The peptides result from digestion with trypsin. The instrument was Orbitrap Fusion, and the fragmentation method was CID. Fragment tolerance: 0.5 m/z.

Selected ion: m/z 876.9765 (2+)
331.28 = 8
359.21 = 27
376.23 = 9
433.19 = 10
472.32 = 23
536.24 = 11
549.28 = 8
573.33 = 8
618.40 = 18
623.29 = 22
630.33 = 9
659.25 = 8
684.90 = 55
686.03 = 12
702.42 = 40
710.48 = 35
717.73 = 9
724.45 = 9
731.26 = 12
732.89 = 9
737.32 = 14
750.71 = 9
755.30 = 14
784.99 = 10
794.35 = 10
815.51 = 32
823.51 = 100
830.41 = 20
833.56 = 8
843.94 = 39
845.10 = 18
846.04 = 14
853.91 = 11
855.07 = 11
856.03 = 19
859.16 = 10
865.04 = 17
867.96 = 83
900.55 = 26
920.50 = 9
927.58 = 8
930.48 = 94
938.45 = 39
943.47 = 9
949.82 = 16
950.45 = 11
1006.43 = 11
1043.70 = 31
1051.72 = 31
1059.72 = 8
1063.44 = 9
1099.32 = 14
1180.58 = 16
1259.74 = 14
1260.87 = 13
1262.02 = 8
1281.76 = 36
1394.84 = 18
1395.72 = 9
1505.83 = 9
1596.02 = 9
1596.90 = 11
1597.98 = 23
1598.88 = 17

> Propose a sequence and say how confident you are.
{"(tmt)-ELTELDLSSC(cam)K(tmt)": 0.99}

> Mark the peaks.
a1: 331.28
b1: 359.21
y1: 376.23
b2: 472.32
y2: 536.24
b3: 573.33
y3: 623.29
b4: 702.42
y4: 710.48
b5: 815.51
y5: 823.51
parent-18^2: 867.96
y6-18: 920.50
b6: 930.48
y6: 938.45
b7: 1043.70
y7: 1051.72
y8: 1180.58
y9: 1281.76
y10: 1394.84
y10 13C: 1395.72

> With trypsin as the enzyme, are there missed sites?
No missed cleavages.

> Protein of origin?
F-box domain-containing protein (PAPYR_3918, A0ABQ8UKY1), residues 396 to 406; it is shared, with other genes numbering 1.

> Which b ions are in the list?
b1, b2, b3, b4, b5, b6 and b7.